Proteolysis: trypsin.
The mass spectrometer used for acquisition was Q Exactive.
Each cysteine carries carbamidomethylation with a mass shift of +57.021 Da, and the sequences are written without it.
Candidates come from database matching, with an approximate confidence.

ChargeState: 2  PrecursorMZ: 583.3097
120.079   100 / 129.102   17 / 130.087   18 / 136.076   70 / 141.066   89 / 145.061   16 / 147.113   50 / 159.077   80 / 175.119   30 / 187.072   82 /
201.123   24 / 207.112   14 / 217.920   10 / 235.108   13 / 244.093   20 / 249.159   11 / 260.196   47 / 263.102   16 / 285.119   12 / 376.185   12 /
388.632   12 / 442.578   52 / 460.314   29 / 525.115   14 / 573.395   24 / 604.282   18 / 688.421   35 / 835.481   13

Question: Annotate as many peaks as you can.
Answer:
147.113  y1 +K
260.196  y2 +L
460.314  y4 +SL
573.395  y5 +L
688.421  y6 +D
835.481  y7 +F
187.072  b2 +AD
244.093  b3 +G
129.102  y1-18
130.087  y1-17
159.077  a2
145.061  int(GS)
201.123  int(LS)
207.112  int(SF-28)
235.108  int(SF)
263.102  int(FD)
376.185  int(FDL)
120.079  immonium F

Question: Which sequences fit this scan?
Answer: ADGSFDLSLLK, probability 99%

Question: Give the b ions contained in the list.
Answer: b2 and b3.

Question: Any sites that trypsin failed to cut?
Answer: None present.

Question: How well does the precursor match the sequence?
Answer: The calculated value is m/z 583.3086, and the resulting error is +1.9 ppm.

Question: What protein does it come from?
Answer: Phosphate/phosphite/phosphonate ABC transporter, periplasmic binding protein (HMPREF9195_00024, A0AA87TFY4, Treponema medium), residues 153 to 163.